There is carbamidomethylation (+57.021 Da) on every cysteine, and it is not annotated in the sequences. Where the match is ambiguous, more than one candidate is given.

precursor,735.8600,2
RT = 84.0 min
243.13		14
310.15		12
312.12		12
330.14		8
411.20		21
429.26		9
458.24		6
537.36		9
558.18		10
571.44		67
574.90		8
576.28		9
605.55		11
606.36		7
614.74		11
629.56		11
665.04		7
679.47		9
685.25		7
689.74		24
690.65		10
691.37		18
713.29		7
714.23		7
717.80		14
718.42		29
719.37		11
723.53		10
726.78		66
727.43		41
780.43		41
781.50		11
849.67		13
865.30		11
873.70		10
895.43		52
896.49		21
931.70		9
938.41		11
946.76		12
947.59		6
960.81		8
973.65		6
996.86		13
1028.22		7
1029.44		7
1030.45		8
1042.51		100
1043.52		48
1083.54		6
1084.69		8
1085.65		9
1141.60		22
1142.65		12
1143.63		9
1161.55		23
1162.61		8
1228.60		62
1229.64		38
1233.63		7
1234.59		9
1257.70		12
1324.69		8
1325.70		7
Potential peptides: {"IESVFDGGENIYK": 0.99}
Formula: C66H99N15O23; Monoisotopic mass: 1469.7038 Da; Mass error: +1.1 ppm; Intensity explained: 66%; Cleavages seen: 10 of 12; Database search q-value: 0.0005; Taxon: Bacillus subtilis; Termini: one end was not made by the enzyme; Order not fixed by the main ion series: G8-E9, N10-I11
Annotation: b2 = 243.13, y2 = 310.15, b3-H2O = 312.12, b3 = 330.14, b4-H2O = 411.20, b4 = 429.26, y4 = 537.36, y10++ = 571.44, b5 = 576.28, y11++ = 614.74, y12++ = 679.47, b6 = 691.37, y6 = 723.53, precursor-H2O++ = 726.78, y7 = 780.43, y7 iso1 = 781.50, y8 = 895.43, y8 iso1 = 896.49, b10-H2O = 1030.45, y9 = 1042.51, y9 iso1 = 1043.52, y10 = 1141.60, y10 iso1 = 1142.65, b11 = 1161.55, b11 iso1 = 1162.61, y11 = 1228.60, y11 iso1 = 1229.64, b12 = 1324.69, b12 iso1 = 1325.70

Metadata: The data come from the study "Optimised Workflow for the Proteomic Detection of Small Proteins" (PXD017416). Species: Bacillus subtilis subsp. subtilis str. 168. Experimental condition: strain: 168 trp+; material: cells; extract: trypsin digest; method: LTQ Orbitrap Elite, CID. Protease for the digest: trypsin. How were the ions fragmented? By CID. Low-resolution MS/MS; allow 0.5 m/z on fragment masses.